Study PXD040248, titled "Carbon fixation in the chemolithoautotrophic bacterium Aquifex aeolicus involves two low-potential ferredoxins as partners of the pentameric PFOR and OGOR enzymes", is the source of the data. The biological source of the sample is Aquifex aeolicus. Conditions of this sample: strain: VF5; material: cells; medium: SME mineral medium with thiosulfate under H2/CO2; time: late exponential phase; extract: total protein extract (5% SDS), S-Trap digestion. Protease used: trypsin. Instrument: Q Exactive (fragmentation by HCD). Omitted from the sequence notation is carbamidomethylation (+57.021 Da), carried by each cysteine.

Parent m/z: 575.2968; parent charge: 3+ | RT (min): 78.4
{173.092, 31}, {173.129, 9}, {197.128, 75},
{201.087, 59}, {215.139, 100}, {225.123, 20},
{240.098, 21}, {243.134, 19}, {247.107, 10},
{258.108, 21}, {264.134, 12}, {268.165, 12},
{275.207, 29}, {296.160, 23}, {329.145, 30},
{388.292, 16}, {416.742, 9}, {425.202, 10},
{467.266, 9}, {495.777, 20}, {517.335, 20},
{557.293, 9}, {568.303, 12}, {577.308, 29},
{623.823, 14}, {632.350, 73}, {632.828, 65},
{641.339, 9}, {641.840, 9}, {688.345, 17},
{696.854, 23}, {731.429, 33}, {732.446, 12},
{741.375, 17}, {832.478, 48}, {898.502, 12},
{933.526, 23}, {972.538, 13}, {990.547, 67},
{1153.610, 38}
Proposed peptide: ELAEQYGTTVDEIKK
Chance of being right: 0.99
Molecular formula: C75H122N18O28; Calculated monoisotopic mass: 1722.8676 Da; Precursor error: +0.6 ppm; Cleavages seen: 10 of 14; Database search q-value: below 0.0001; Organism: Aquifex aeolicus; Observed mass: 1722.869 Da
Interpreted peaks: 275.207 y2, 388.292 y3, 517.335 y4, 731.429 y6, 832.478 y7, 416.742 y7++, 933.526 y8, 467.266 y8++, 990.547 y9, 495.777 y9++, 1153.610 y10, 577.308 y10++, 641.339 y11++, 741.375 y13++, 243.134 b2, 972.538 y9-H2O, 568.303 y10-H2O++, 632.828 y11-NH3++, 696.854 y12-H2O++, 225.123 b2-H2O, 296.160 b3-H2O, 425.202 b4-H2O, 215.139 a2, 173.092 internal AE-CO, 201.087 internal AE, 240.098 internal EQ-H2O, 258.108 internal EQ, 329.145 internal AEQ, 641.840 y11++ isotope